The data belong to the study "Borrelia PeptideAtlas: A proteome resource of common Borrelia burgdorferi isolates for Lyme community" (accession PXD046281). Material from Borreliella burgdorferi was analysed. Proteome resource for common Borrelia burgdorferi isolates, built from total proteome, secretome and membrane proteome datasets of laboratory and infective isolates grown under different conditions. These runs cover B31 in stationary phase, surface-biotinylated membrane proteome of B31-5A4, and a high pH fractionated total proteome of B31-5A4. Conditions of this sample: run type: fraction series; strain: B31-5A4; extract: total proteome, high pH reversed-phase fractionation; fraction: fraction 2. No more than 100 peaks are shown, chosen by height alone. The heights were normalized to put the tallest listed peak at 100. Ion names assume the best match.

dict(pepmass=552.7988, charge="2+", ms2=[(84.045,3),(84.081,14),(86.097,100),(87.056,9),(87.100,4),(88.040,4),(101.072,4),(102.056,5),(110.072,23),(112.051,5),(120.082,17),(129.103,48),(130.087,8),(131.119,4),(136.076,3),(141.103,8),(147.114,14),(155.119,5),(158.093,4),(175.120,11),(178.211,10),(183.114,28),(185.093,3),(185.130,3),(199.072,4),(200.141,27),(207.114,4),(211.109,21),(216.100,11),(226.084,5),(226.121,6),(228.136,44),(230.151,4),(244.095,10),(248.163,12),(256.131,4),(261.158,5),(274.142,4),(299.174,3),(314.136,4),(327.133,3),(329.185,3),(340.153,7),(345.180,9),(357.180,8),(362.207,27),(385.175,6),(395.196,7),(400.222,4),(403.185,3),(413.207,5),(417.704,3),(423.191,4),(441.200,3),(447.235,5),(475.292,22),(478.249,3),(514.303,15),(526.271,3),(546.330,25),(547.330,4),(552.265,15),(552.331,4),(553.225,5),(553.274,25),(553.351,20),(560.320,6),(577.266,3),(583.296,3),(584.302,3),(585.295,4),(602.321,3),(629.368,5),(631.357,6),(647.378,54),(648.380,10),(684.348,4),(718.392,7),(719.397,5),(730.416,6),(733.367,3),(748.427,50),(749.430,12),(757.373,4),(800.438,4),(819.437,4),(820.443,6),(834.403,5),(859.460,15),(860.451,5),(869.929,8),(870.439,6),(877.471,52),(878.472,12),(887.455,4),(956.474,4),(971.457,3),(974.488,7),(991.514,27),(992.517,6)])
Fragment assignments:
84.045: immonium E-H2O
84.081: immonium K-NH3
86.097: immonium L/I
87.056: immonium N
87.100: immonium L/I 13C
88.040: immonium D
102.056: immonium E
129.103: y(1)-H2O
130.087: y(1)-NH3
147.114: y(1)
200.141: a(2)
211.109: b(2)-NH3
228.136: b(2)
230.151: y(2)-CH4SO
329.185: a(3)
340.153: b(3)-NH3
345.180: y(3)-CH4SO
357.180: b(3)
730.416: y(6)-H2O
748.427: y(6)
749.430: y(6) 13C
859.460: y(7)-H2O
860.451: y(7)-NH3
877.471: y(7)
878.472: y(7) 13C
974.488: y(8)-NH3
991.514: y(8)
992.517: y(8) 13C
Call: INELLLDM(+15.99)K
Confidence: 0.90
Modified residues: oxidation on M8
Precursor mass error: -6.0 ppm
Matched intensity: 47%
Precursor neutral mass: 1103.583 Da